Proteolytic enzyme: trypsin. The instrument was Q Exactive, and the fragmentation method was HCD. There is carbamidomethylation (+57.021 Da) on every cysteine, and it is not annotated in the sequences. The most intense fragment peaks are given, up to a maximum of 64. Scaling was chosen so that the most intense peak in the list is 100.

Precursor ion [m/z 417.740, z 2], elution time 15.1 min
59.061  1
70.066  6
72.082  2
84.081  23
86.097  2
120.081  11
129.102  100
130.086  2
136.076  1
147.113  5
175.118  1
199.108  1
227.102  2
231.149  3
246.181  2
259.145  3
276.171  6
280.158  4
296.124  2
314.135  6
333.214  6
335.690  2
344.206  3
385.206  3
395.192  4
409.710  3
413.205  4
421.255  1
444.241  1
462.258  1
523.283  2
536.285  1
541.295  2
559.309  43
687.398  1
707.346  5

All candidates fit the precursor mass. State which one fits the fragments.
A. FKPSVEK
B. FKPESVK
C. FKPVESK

Which one? B, FKPESVK. The number of matched b and y ions is 7 for A, 9 for B and 7 for C.

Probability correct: 99%
What each peak is: {"y1-H2O": 129.102, "y5": 559.309, "imm(K-NH3)": 84.081, "imm(F)": 120.081, "imm(P)": 70.066, "b2": 276.171, "internal-PES": 314.135, "y3": 333.214, "y1": 147.113, "internal-PESV": 413.205, "y5 2+": 280.158, "y6 2+": 344.206, "b2-NH3": 259.145, "imm(V)": 72.082, "y1-NH3": 130.086, "y5-H2O": 541.295, "internal-PES-H2O": 296.124, "y2": 246.181, "y6-NH3 2+": 335.690, "y4": 462.258, "y6": 687.398, "y4-H2O": 444.241}